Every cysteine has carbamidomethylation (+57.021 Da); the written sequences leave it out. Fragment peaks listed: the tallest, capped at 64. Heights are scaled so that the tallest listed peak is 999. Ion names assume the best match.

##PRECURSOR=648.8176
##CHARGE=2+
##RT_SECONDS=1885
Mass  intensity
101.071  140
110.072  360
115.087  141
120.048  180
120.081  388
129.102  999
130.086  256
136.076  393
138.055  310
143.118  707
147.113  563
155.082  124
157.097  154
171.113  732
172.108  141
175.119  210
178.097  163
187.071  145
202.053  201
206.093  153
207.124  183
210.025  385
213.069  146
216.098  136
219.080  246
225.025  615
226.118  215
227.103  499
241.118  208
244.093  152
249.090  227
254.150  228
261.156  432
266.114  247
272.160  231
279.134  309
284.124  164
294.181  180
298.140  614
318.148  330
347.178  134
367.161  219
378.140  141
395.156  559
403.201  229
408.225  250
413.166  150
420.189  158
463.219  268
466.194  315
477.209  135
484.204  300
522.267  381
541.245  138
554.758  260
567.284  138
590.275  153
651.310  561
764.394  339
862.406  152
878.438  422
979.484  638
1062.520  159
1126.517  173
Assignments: y1-H2O 129.102; b2 171.113; a2 143.118; y8 979.484; y1 147.113; y5 651.310; y2 261.156; y7 878.438; imm(F) 120.081; y4 522.267; y6 764.394; b3 318.148; y9-H2O^2+ 554.758; y1-NH3 130.086; y3 408.225; b3-CH4SO 254.150; y9 1126.517; y9-CH4SO 1062.520; y10-H2O^2+ 590.275
Peptide call: VAM(+15.99)TNIENFNK
Assignment confidence: firm, 99%
Modified residues: oxidation on M3 | Molecular formula: C55H89N15O19S | Precursor mass error: +2.0 ppm | Backbone bonds with an ion: 9 of 10 | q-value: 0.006 | Observed mass: 1295.621 Da | Peptide ends: one end was not made by the enzyme | Order not shown by the fragments: V1-A2

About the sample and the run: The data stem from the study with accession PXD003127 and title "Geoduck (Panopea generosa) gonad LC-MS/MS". Proteomic study of Pacific geoduck clam gonads from males and females sampled at early, middle and late reproductive stages to find protein biomarkers of the reproductive cycle. Each sample was analysed in technical triplicate. Sample conditions: organism: Panopea generosa; material: gonad. The sample was digested using trypsin. The spectra come from Q Exactive, and fragmentation was by HCD.